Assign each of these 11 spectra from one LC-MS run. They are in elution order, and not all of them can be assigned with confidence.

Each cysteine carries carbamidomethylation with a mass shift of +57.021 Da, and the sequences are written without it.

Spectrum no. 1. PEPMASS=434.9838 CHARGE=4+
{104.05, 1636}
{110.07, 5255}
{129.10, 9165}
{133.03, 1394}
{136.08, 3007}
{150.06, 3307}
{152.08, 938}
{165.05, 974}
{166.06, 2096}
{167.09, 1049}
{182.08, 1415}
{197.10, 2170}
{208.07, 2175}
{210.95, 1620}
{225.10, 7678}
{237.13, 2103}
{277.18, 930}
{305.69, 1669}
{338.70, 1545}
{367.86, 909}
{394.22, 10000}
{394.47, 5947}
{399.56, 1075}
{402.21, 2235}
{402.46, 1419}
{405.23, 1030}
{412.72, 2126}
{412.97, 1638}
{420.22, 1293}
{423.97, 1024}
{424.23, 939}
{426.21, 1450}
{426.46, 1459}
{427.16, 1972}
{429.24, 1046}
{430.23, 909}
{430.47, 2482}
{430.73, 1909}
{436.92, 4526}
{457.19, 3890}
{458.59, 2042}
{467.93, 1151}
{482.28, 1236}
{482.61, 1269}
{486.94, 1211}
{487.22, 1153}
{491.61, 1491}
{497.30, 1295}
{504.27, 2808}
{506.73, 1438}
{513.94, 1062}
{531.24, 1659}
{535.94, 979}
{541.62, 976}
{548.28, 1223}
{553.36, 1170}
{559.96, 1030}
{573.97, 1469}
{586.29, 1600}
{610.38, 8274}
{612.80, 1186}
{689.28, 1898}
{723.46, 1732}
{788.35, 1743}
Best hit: SHSDSRDQVIGHRKL with an M+2 precursor (probable)
Modifications: none
Cleavages seen: 7 of 14
Taxon: Homo sapiens
Observed mass: 1735.906 Da (M+2 peak)
Fragment annotation: 110.07 (imm H); 197.10 (a2); 225.10 (b2); 277.18 (y4^2); 305.69 (y5^2); 412.72 (y14^4); 412.97 (y14^4 13C); 427.16 (b4); 430.23 (prec-17^4); 436.92 (y11^3); 457.19 (b8^2); 504.27 (y13^3); 506.73 (b9^2); 553.36 (y4); 610.38 (y5); 723.46 (y6)

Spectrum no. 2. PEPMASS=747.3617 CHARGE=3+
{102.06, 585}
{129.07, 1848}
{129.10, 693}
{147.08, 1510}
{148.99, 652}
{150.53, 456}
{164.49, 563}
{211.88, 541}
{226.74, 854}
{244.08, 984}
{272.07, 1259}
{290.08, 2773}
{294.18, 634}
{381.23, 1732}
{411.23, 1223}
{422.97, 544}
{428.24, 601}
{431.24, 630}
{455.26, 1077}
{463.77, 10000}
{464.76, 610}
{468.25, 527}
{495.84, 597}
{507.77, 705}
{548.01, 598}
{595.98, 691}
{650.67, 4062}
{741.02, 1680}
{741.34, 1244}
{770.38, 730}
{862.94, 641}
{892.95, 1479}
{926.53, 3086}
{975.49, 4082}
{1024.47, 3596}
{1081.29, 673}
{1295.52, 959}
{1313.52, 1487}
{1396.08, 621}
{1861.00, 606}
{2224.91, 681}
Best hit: ECPGAGKGPQTDDPRNKHKF with an M+1 precursor (probable)
Modifications: only the fixed ones
Cleavages seen: 6 of 19
Taxon: Homo sapiens
Observed mass: 2239.063 Da (M+1 peak)
Fragment annotation: 102.06 (a1); 129.07 (int(GA)); 272.07 (b2-18); 290.08 (b2); 294.18 (y2); 411.23 (int(KGPQ)); 431.24 (y3); 455.26 (y7-17^2); 463.77 (y7^2); 468.25 (int(PGAGKG)); 741.02 (prec-18^3); 741.34 (prec-17^3); 770.38 (y13^2); 862.94 (y15^2); 926.53 (y7); 975.49 (y18^2); 1295.52 (b13-18); 1313.52 (b13)

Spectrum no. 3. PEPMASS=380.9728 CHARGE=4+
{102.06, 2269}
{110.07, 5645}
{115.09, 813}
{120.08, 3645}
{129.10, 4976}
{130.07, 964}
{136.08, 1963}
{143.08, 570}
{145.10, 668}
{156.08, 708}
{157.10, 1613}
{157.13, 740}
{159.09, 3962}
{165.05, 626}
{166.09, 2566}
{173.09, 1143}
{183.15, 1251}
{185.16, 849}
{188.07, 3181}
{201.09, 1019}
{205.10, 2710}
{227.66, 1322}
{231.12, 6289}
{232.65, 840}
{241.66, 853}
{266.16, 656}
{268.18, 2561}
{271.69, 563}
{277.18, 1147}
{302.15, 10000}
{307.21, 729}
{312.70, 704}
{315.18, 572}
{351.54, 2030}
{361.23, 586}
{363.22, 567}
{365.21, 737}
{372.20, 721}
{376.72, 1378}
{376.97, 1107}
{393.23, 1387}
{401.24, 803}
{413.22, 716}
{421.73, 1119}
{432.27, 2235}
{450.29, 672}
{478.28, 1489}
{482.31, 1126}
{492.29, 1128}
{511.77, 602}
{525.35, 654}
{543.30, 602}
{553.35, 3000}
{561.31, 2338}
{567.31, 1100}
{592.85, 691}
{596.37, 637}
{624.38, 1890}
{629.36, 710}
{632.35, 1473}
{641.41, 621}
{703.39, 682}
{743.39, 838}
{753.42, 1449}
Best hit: KRITAAEALKHPW (probable)
Modifications: none
Precursor mass error: -0.2 ppm
Cleavages seen: 5 of 12
Taxon: Homo sapiens
Observed mass: 1519.862 Da
Fragment annotation: 102.06 (imm E); 110.07 (imm H); 159.09 (imm W); 205.10 (y1); 241.66 (b4-17^2); 268.18 (b2-17); 277.18 (b5-17^2); 302.15 (y2); 312.70 (b6-17^2); 376.72 (prec-17^4); 376.97 (prec-17^4 13C); 482.31 (b4-17); 511.77 (y9^2); 553.35 (b5-17); 567.31 (y4); 624.38 (b6-17); 641.41 (b6); 753.42 (b7-17)

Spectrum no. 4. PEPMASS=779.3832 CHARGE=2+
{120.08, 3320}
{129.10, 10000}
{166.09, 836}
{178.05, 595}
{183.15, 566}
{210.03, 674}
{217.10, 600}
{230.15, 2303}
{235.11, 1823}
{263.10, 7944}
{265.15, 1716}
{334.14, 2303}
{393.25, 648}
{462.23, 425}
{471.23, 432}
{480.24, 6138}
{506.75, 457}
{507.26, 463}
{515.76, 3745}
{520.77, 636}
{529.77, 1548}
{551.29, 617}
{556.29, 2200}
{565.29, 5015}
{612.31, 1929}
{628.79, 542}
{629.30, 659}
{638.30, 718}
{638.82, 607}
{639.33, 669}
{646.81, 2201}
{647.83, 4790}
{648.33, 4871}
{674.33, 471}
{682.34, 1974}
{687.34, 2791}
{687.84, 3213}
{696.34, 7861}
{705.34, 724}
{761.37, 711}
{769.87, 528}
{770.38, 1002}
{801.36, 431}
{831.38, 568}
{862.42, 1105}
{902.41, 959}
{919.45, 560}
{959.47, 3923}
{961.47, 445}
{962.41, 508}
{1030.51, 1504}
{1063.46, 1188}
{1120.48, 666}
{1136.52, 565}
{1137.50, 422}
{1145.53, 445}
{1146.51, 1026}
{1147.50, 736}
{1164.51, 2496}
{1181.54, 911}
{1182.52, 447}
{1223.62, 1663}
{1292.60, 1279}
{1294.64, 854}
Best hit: FDAPTCRGGTTKVF with an M+1 precursor (confident)
Modifications: only the fixed ones
Cleavages seen: 8 of 13
Taxon: Homo sapiens
Observed mass: 1556.752 Da (M+1 peak)
Fragment annotation: 120.08 (imm F); 166.09 (y1); 230.15 (int(TK)); 235.11 (a2); 263.10 (b2); 265.15 (y2); 334.14 (b3); 393.25 (y3); 612.31 (y11^2); 638.82 (y12-18^2); 639.33 (y12-18^2 13C); 646.81 (b12^2); 647.83 (y12^2); 648.33 (y12^2 13C); 687.34 (b13-18^2); 687.84 (b13-18^2 13C); 696.34 (b13^2); 705.34 (y13^2); 769.87 (prec-18^2); 962.41 (b9); 1063.46 (b10); 1136.52 (a11); 1164.51 (b11); 1223.62 (y11); 1292.60 (b12)

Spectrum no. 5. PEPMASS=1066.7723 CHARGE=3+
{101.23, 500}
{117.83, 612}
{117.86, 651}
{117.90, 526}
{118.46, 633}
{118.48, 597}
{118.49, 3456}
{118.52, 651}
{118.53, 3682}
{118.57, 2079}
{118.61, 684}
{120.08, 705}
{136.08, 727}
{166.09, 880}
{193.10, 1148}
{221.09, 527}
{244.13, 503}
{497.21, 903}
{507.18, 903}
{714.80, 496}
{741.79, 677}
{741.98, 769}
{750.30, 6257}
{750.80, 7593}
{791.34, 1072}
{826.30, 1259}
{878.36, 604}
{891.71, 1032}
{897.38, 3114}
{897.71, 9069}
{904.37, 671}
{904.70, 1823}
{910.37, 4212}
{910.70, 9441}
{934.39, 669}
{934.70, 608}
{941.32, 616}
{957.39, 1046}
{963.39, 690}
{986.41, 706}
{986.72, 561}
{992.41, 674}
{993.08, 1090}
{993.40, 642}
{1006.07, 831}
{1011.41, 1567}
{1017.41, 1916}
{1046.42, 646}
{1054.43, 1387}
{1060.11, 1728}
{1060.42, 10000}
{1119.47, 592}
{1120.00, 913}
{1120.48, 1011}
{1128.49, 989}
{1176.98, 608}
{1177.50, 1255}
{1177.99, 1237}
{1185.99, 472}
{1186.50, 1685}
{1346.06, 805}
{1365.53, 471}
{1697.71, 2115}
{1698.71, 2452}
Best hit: GYGNDGFDDRMRDGRGMGGHGYGGAGDASSGF with an M+2 precursor (possible)
Observed mass: 3197.295 Da (M+2 peak)
Fragment annotation: 120.08 (imm F); 136.08 (imm Y); 166.09 (y1); 193.10 (a2); 221.09 (b2); 507.18 (b5); 741.79 (b13-17^2); 750.30 (b13^2); 750.80 (b13^2 13C); 826.30 (b8); 941.32 (b9); 1060.11 (prec-18^3); 1060.42 (prec-17^3); 1128.49 (y23^2); 1185.99 (y24^2); 1697.71 (y19); 1698.71 (y19 13C)

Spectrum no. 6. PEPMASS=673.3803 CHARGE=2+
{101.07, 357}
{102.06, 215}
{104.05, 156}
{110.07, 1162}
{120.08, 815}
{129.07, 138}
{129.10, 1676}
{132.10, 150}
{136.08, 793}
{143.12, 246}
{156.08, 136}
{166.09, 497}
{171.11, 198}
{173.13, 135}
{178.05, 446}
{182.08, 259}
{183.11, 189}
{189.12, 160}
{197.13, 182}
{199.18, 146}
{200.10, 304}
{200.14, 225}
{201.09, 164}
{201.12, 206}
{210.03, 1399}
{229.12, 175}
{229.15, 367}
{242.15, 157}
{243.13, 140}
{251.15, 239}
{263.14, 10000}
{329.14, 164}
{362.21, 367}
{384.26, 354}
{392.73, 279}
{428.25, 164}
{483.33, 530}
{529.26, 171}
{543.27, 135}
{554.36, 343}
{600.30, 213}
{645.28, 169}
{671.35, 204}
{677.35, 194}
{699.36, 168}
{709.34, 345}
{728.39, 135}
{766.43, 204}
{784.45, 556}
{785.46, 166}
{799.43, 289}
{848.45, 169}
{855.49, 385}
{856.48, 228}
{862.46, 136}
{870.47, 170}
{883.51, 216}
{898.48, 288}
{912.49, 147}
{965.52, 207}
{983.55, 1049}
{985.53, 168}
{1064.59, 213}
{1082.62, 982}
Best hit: LAKAVATEAQVPF with an M+1 precursor (confident)
Modifications: none
Cleavages seen: 8 of 12
Taxon: Homo sapiens
Observed mass: 1344.746 Da (M+1 peak)
Fragment annotation: 101.07 (imm Q); 102.06 (imm E); 120.08 (imm F); 143.12 (int(AV-28)); 166.09 (y1); 171.11 (int(AV)); 197.13 (int(VP)); 200.10 (int(AQ)); 200.14 (int(AK)); 201.09 (int(EA)); 242.15 (int(AVA)); 263.14 (y2); 329.14 (int(EAQ)); 362.21 (y3); 384.26 (b4); 392.73 (b8^2); 428.25 (b9^2); 483.33 (b5); 554.36 (b6); 766.43 (b8-18); 784.45 (b8); 855.49 (b9); 983.55 (b10); 1064.59 (b11-18); 1082.62 (b11)

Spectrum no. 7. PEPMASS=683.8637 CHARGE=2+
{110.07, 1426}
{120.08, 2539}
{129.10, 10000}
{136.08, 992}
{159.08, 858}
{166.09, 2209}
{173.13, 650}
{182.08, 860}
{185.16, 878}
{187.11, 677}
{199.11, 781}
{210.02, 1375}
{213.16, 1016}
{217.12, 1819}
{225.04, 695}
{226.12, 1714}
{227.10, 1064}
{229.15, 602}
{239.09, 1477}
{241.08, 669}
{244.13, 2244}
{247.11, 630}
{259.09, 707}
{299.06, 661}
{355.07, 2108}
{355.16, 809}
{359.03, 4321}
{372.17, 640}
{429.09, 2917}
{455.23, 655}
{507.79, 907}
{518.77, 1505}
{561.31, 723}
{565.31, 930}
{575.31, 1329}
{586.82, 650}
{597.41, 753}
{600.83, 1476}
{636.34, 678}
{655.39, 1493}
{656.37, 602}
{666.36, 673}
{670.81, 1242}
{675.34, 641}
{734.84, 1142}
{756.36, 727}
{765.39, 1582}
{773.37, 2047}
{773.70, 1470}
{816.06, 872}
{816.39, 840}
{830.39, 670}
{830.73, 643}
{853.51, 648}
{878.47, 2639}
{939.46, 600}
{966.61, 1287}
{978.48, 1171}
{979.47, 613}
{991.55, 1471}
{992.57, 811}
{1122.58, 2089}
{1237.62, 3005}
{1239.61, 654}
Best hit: KDMLLERGVSAF with an M+1 precursor (confident)
Modifications: none
Cleavages seen: 8 of 11
Taxon: Homo sapiens
Observed mass: 1365.713 Da (M+1 peak)
Fragment annotation: 120.08 (imm F); 166.09 (y1); 226.12 (b2-18); 227.10 (b2-17); 244.13 (b2); 565.31 (b10^2); 600.83 (b11^2); 636.34 (y6); 765.39 (y7); 878.47 (y8); 991.55 (y9); 1122.58 (y10); 1237.62 (y11)

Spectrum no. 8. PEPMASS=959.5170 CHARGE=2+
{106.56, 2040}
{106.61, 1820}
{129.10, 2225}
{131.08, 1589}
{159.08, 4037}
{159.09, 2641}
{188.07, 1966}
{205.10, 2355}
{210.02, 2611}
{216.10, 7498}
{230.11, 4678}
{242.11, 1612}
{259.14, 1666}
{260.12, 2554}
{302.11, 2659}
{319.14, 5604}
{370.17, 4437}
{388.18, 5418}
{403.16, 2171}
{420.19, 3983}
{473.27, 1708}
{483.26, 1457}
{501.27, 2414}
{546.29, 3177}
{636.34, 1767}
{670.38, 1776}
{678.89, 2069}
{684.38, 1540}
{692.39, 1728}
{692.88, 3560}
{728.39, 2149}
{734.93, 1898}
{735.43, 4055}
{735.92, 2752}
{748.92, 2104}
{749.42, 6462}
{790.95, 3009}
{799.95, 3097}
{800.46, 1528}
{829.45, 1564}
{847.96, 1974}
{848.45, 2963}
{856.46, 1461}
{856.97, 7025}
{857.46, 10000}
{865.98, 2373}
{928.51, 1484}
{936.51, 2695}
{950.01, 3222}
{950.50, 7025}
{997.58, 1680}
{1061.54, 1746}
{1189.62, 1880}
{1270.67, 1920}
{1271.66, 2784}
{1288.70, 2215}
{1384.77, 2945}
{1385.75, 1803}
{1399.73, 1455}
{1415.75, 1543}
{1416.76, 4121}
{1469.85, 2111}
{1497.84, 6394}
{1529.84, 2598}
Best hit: SATQIQ[Deamidated]VKREELITNW with an M+1 precursor (likely) or SATQIQVKREELITN[Deamidated]W with an M+1 precursor (unlikely)
Taxon: Homo sapiens
Observed mass: 1917.019 Da (M+1 peak)
Fragment annotation, taking the likeliest candidate: 131.08 (a2); 159.08 (b2); 159.09 (imm W); 205.10 (y1); 216.10 (int(TN)); 230.11 (int(TQ)); 242.11 (b3-18); 260.12 (b3); 302.11 (y2-17); 319.14 (y2); 370.17 (b4-18); 388.18 (b4); 403.16 (y3-17); 420.19 (y3); 473.27 (a5); 483.26 (b5-18); 501.27 (b5); 636.34 (b11^2); 692.88 (b12^2); 749.42 (b13^2); 790.95 (b14-18^2); 799.95 (b14^2); 829.45 (y13^2); 847.96 (b15-18^2); 848.45 (b15-17^2); 856.97 (b15^2); 857.46 (b8); 950.01 (prec-18^2); 950.50 (prec-17^2); 1270.67 (y10-17); 1271.66 (b11); 1384.77 (b12); 1399.73 (y11-17); 1416.76 (y11); 1497.84 (b13); 1529.84 (y12)

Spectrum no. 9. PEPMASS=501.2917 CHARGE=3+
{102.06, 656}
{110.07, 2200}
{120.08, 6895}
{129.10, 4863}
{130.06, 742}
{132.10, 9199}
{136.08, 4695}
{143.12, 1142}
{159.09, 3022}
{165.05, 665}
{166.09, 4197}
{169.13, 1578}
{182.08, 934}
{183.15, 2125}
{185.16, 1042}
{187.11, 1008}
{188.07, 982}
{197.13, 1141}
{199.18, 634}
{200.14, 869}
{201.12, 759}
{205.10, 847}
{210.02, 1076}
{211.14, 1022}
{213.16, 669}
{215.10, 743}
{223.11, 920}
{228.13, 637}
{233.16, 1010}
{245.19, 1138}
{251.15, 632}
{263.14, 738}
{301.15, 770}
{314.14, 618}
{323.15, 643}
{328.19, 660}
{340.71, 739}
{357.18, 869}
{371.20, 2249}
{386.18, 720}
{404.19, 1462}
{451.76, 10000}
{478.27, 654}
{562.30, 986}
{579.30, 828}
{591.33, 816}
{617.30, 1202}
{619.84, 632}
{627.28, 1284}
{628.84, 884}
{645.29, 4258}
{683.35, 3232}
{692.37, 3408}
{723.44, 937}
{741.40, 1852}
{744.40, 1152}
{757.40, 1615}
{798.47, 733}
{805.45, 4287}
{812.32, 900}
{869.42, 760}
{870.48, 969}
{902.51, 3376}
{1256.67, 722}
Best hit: KDKVVLDVGSGTGIL with an M+1 precursor (possible)
Observed mass: 1500.853 Da (M+1 peak)
Fragment annotation: 132.10 (y1); 245.19 (y2); 591.33 (b12-18^2); 619.84 (b13-18^2); 628.84 (b13^2); 798.47 (b7); 1256.67 (b13)

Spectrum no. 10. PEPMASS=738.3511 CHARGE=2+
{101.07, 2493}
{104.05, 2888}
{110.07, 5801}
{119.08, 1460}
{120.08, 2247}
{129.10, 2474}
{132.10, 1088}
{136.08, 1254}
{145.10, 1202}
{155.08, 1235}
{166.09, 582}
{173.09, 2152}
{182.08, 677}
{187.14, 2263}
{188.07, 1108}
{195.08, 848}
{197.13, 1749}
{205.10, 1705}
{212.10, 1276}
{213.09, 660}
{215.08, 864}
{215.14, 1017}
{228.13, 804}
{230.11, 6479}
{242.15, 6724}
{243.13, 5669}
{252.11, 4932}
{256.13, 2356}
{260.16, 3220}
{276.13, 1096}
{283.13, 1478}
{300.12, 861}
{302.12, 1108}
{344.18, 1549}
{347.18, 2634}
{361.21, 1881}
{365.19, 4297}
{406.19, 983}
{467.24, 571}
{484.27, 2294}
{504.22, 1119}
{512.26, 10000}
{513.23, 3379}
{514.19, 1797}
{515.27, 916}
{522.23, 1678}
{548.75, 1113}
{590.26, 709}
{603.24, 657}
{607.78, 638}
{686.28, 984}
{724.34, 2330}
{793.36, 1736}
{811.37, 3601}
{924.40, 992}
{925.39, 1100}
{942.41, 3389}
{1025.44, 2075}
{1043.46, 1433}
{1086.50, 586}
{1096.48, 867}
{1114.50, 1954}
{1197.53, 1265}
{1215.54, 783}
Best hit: HNLFPDSMTATQL with an M+1 precursor (confident)
Modifications: none
Cleavages seen: 10 of 12
Taxon: Homo sapiens
Observed mass: 1474.688 Da (M+1 peak)
Fragment annotation: 101.07 (imm Q); 104.05 (imm M); 110.07 (imm H); 120.08 (imm F); 132.10 (y1); 145.10 (int(TA-28)); 155.08 (int(TA-18)); 173.09 (int(TA)); 212.10 (int(TQ-18)); 213.09 (int(PD)); 228.13 (int(NL)); 230.11 (int(TQ)); 242.15 (y2-18); 243.13 (y2-17); 252.11 (b2); 260.16 (y2); 300.12 (int(PDS)); 344.18 (y3-17); 347.18 (b3-18); 361.21 (y3); 365.19 (b3); 406.19 (b7^2); 484.27 (a4); 512.26 (b4); 513.23 (b9-18^2); 522.23 (b9^2); 548.75 (b10-18^2); 603.24 (int(PDSMTA)); 724.34 (b6); 793.36 (b7-18); 811.37 (b7); 924.40 (b8-18); 925.39 (b8-17); 942.41 (b8); 1025.44 (b9-18); 1043.46 (b9); 1086.50 (a10); 1096.48 (b10-18); 1114.50 (b10); 1197.53 (b11-18); 1215.54 (b11)

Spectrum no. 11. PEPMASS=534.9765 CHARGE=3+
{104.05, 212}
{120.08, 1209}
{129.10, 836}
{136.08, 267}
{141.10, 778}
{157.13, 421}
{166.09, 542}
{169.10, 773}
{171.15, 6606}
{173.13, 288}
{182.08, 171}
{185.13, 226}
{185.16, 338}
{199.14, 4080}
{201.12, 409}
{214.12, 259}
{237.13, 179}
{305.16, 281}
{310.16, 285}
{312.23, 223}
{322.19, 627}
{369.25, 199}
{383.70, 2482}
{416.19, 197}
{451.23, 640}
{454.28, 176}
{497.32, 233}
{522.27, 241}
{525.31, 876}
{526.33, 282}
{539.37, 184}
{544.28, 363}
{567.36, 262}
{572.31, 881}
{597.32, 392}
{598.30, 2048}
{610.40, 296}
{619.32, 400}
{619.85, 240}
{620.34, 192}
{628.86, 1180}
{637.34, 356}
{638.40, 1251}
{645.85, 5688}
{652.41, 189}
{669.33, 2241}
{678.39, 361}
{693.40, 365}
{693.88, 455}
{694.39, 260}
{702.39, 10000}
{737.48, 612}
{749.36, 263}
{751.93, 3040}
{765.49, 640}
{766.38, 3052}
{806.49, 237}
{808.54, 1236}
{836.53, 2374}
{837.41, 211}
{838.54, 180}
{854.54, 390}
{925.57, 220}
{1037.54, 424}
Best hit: VVLPRSLAPAFERF with an M+1 precursor (confident)
Modifications: none
Cleavages seen: 13 of 13
Taxon: Homo sapiens
Observed mass: 1601.908 Da (M+1 peak)
Fragment annotation: 120.08 (imm F); 141.10 (int(AP-28)); 157.13 (int(LA-28)); 166.09 (y1); 169.10 (int(AP)); 171.15 (a2); 173.13 (int(SL-28)); 185.13 (int(LA)); 199.14 (b2); 201.12 (int(SL)); 305.16 (y2-17); 312.23 (b3); 322.19 (y2); 383.70 (y6^2); 451.23 (y3); 454.28 (int(LPRS)); 525.31 (int(PRSLA)); 597.32 (y10^2); 598.30 (y4); 637.34 (y11-17^2); 645.85 (y11^2); 652.41 (b6); 669.33 (y5); 693.88 (y12-17^2); 702.39 (y12^2); 749.36 (y6-17); 751.93 (y13^2); 765.49 (b7); 766.38 (y6); 808.54 (a8); 836.53 (b8); 1037.54 (y9)

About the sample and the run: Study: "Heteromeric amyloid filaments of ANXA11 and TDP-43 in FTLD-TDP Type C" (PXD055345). The sample is from Homo sapiens. Recorded for this sample: material: prefrontal cortex, sarkosyl-insoluble filament extract; clinical group: FTLD-TDP type C; extract: sarkosyl-insoluble, chymotrypsin digest; fraction: 4. Proteolysis was carried out with chymotrypsin. The instrument in this experiment was Q Exactive Plus; ions were fragmented by HCD.